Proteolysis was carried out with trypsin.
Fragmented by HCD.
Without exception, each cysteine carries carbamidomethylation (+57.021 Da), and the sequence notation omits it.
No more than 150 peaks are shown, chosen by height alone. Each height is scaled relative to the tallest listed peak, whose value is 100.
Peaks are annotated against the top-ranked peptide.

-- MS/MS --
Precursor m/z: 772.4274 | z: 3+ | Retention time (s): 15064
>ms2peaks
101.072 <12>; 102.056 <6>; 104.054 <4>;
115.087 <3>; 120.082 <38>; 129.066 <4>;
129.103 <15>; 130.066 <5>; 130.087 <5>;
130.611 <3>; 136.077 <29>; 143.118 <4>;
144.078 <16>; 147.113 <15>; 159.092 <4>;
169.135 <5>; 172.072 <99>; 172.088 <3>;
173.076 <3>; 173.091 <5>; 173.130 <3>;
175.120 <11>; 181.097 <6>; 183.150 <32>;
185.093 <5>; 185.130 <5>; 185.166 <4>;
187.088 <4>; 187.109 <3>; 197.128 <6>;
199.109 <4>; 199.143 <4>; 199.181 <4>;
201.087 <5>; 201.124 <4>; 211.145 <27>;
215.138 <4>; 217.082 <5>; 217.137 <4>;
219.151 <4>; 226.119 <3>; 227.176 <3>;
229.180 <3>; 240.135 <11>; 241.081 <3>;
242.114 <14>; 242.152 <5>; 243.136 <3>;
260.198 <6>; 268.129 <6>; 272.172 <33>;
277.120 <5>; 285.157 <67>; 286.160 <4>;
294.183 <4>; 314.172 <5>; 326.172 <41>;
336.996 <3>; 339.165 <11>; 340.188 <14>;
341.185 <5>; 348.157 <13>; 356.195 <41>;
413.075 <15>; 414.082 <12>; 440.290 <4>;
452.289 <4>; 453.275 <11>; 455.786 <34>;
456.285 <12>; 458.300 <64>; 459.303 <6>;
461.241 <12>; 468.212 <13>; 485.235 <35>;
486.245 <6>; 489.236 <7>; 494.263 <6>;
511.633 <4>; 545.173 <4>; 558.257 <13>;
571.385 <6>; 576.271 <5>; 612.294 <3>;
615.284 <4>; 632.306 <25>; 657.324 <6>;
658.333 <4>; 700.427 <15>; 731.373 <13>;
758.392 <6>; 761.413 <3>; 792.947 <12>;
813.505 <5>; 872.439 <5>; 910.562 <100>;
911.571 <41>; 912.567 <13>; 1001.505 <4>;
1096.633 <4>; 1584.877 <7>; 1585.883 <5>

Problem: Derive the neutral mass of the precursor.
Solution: 2314.260 Da, obtained as 3 × (m/z − 1.00728).

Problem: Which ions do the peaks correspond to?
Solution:
147.113 y1
260.198 y2
458.300 y4
571.385 y5
700.427 y6
813.505 y7
910.562 y8
455.786 y8(2+)
1584.877 y14
792.947 y14(2+)
172.072 b1
285.157 b2
356.195 b3
485.235 b4
632.306 b5
731.373 b6
129.103 y1-18
130.087 y1-17
440.290 y4-18
268.129 b2-17
339.165 b3-17
468.212 b4-17
615.284 b5-17
144.078 a1
169.135 internal VP-28
173.091 internal AE-28
181.097 internal PT-18
183.150 internal PL-28
185.130 internal LA
187.109 internal SV
197.128 internal VP
199.109 internal PT
201.087 internal AE
211.145 internal PL
215.138 internal TI
243.136 internal IE
277.120 internal EF
314.172 internal LAE
326.172 internal PLD
340.188 internal PIE
348.157 internal AEF
453.275 internal PIEI
461.241 internal LAEF
489.236 internal PLDY
576.271 internal PLDYS
101.072 immonium Q
102.056 immonium E
120.082 immonium F
136.077 immonium Y
173.076 b1 isotope
286.160 b2 isotope
456.285 y8(2+) isotope
459.303 y4 isotope
911.571 y8 isotope
912.567 y8 2nd isotope
1585.883 y14 isotope

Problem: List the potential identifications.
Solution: [+43.0058]-QLAEFVPLDYSVPIEIPTIK
Confidence: very high

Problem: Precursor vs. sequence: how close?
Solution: Theory gives m/z 772.4226; the error is then +6.2 ppm.

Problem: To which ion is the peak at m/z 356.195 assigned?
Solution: That's b3 at m/z 356.195, in other words the first 3 residues (QLA), charge 1+.

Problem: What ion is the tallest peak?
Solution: The peak at m/z 910.562 is the ion y8, which here means the last 8 residues (PIEIPTIK), charge 1+.